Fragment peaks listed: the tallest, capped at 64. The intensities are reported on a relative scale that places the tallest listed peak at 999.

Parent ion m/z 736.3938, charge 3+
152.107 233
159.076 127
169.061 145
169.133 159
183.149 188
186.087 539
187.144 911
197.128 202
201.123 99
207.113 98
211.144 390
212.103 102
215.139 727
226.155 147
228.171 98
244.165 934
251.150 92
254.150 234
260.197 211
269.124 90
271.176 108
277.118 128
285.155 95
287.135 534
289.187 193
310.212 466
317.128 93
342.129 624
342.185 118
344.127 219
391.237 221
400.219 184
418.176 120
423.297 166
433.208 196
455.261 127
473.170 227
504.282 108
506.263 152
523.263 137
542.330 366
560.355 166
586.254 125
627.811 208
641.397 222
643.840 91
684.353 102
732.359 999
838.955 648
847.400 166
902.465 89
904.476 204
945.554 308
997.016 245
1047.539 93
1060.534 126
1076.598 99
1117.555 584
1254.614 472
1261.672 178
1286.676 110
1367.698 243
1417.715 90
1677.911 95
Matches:
- LTGQMPLVLHGGTGIPEDMIK (99%)
Intensity explained: 74%
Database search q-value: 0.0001
Protein match: Fructose-1,6-bisphosphate aldolase, class II (fba, C7G5D8)
Protein positions: 198-218
Species: Roseburia intestinalis
Measured neutral mass: 2206.160 Da
Labelled peaks:
260.20  y2
391.24  y3
506.26  y4
732.36  y6
902.47  y8
1060.53  y10
1117.56  y11
1254.61  y12
627.81  y12++
1367.70  y13
684.35  y13++
838.96  y16++
904.48  y17++
997.02  y19++
1047.54  y20++
215.14  b2
400.22  b4
197.13  b2-H2O
254.15  b3-H2O
187.14  a2
244.17  a3
159.08  int. TG
183.15  int. PL-CO
186.09  int. GQ
211.14  int. PL
251.15  int. LH
269.12  int. TGQ-H2O
287.14  int. TGQ
310.21  int. PLV
317.13  int. GQM
342.13  int. PED
342.19  int. MPL
418.18  int. TGQM
423.30  int. PLVL
473.17  int. PEDM
560.36  int. PLVLH
586.25  int. PEDMI
Looks chimeric with: VKFEPMDPNGEETFKFESSVVGGAIPK (4+, m/z 735.62): b2 228.17, b4 504.28, y6 542.33, y7 641.40, b7 847.40

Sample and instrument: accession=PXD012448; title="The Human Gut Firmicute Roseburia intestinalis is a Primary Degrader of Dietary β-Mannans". Material from Roseburia intestinalis L1-82 was analysed. Sample conditions: strain: L1-82; genome: PRJNA30005; medium: YCFA with 0.5% glucose; time: mid-exponential phase. The sample was digested using trypsin. Instrument and fragmentation method: Q Exactive, HCD.